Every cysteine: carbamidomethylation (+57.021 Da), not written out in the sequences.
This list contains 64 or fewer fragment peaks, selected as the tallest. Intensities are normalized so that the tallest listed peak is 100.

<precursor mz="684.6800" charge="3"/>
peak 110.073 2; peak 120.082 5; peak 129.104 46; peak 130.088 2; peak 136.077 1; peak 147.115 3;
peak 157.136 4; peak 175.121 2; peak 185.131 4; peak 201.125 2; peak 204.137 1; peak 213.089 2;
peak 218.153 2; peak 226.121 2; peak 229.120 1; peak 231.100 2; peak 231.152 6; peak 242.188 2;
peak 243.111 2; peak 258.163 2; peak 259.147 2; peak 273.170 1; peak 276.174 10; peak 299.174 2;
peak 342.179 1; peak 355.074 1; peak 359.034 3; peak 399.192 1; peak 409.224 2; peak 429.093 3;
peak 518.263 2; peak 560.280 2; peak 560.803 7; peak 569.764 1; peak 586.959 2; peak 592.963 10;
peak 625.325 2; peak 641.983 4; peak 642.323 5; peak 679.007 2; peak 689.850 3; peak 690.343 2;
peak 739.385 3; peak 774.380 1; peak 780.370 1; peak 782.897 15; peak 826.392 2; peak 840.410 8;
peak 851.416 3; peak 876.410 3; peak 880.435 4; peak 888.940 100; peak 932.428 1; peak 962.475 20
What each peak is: 175.121: y1 +R | 409.224: y3 +SF | 780.370: y7 | 851.416: y8 +A | 560.803: y10^2+ +LR | 625.325: y11^2+ +E | 689.850: y12^2+ +E | 739.385: y13^2+ +V | 782.897: y14^2+ +S | 840.410: y15^2+ +D | 888.940: y16^2+ +P | 592.963: y16^3+ | 962.475: y17^2+ +F | 641.983: y17^3+ | 276.174: b2 +KF | 774.380: y14-17^2+ | 258.163: b2-18 | 259.147: b2-17 | 679.007: p-17^3+ | 201.125: internal VE-28 | 213.089: internal PD | 229.120: internal VE | 243.111: internal AGN | 399.192: internal PDSV | 120.082: Imm-F | 642.323: y17^3+ isotope
Putative IDs:
1) KFPDSVEELRAAGNESFR (confidence 0.99)
Elemental formula: C89H138N26O30
Mass error: +5.3 ppm
Share of listed intensity explained: 67%
Cleavages seen: 12 of 17
From protein: Mitochondrial import receptor subunit TOM34 (TOMM34, Q15785)
Protein positions: 4-21
Protein's organism: Homo sapiens
Neutral mass: 2051.018 Da
Order not shown by the fragments: L9-R10, A12-E15, S16-F17

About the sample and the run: Sampled organism(s): Homo sapiens. Peptide fragmentation: HCD.